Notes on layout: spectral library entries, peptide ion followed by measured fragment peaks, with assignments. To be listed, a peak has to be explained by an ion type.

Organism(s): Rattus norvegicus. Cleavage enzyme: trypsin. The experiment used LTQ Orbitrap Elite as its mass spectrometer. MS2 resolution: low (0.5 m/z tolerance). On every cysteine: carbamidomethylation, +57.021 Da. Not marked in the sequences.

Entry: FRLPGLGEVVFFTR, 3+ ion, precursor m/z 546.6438
BEGIN PEAKS
285.93|54 <y(4)++>
335.31|73 <y(5)++>
417.40|32 <b(3)>
423.31|363 <y(3)>
426.81|28 <b(8)-H2O++>
435.81|219 <b(8)++>
476.45|78 <b(9)-H2O++>
485.36|999 <b(9)++>
570.39|999 <y(4)>
608.44|398 <b(11)++>
669.47|619 <y(5)>
670.55|32 <y(5) isotope>
682.01|137 <b(12)++>
684.49|85 <b(6)>
732.51|75 <b(13)++>
741.57|37 <b(7)>
768.51|118 <y(6)>
870.57|194 <b(8)>
969.64|162 <b(9)>
1068.77|34 <b(10)>
END PEAKS
Confidence in the match: high, 99%

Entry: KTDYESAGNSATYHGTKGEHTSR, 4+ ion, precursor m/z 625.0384
BEGIN PEAKS
500.36|136 <y(4)>
562.61|358 <b(11)++>
568.39|246 <y(16)+++>
637.19|258 <b(5)>
687.55|999 <y(12)++>
723.14|751 <y(13)++>
766.59|602 <y(14)++>
795.37|135 <b(7)>
823.68|218 <y(15)++>
852.23|736 <b(8) or y(16)++>
887.78|162 <y(17)++>
931.32|376 <y(18)++>
END PEAKS
Confidence in the match: high, 99%

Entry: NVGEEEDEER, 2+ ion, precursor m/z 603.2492
BEGIN PEAKS
186.04|117 <a(2)>
214.15|122 <b(2)>
304.18|31 <y(2)>
400.25|31 <b(4)>
433.26|41 <y(3)>
546.37|106 <y(9)++>
548.25|82 <y(4)>
658.32|37 <b(6)>
677.36|117 <y(5)>
788.43|29 <y(6)-H2O>
806.39|224 <y(6)>
935.39|83 <y(7)>
974.48|72 <y(8)-H2O>
992.45|999 <y(8)>
END PEAKS
Confidence in the match: high, 99%

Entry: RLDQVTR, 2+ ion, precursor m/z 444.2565
BEGIN PEAKS
158.08|105 <y(1)-NH3>
175.08|236 <y(1)>
259.18|80 <y(2)-NH3>
368.26|219 <b(3)-NH3>
385.28|928 <b(3)>
485.37|162 <y(4)-H2O or a(4)>
496.32|105 <b(4)-NH3>
503.37|999 <y(4)>
504.35|62 <y(4) isotope>
513.33|245 <b(4)>
584.40|120 <a(5)>
595.38|100 <b(5)-NH3>
612.45|263 <b(5)>
618.39|262 <y(5)>
685.49|98 <a(6)>
695.49|111 <b(6)-H2O>
713.46|244 <b(6)>
731.52|238 <y(6)>
END PEAKS
Confidence in the match: high, 99%

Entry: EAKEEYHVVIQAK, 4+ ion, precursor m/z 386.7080
BEGIN PEAKS
218.17|100 <y(2)>
328.22|66 <y(3)-H2O>
329.26|216 <b(3) or y(6)++>
346.31|213 <y(3)>
458.27|89 <b(4)>
479.40|160 <y(8)++>
484.82|108 <b(8)-H2O++>
534.40|999 <b(9)-H2O++>
590.89|275 <b(10)-H2O++>
599.41|106 <y(10)-H2O++>
672.47|45 <y(11)++>
END PEAKS
Confidence in the match: high, 99%